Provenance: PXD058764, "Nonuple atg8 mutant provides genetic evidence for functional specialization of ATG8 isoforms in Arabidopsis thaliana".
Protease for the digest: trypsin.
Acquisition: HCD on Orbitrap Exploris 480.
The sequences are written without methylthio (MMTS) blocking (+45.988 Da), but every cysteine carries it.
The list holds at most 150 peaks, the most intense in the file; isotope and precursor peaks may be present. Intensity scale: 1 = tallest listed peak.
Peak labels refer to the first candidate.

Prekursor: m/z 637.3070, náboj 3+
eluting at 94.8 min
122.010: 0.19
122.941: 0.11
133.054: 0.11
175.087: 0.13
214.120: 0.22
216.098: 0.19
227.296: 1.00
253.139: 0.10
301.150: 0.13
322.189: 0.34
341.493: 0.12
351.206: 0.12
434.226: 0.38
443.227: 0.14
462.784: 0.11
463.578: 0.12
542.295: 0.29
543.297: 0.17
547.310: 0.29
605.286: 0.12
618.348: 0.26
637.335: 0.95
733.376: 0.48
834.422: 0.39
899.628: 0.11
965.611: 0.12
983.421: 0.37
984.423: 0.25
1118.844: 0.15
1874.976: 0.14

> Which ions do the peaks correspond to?
434.226: y4, 547.310: y5, 618.348: y6, 733.376: y7, 834.422: y8, 983.421: y9, 214.120: b2, 301.150: b3, 542.295: b5, 216.098: SQ internal, 443.227: NSQL internal, 543.297: b5 iso1, 984.423: y9 iso1

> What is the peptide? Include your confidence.
1. VNSQLISNACTDALSAEK: confident

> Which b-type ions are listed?
b2, b3 and b5.

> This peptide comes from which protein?
Pyrophosphate--fructose 6-phosphate 1-phosphotransferase subunit alpha 1 (PFP-ALPHA1, Q9SYP2), residues 240 to 257; it is shared, with other genes numbering 1.

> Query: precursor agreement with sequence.
Error +3.7 ppm vs. calculated m/z 637.3046.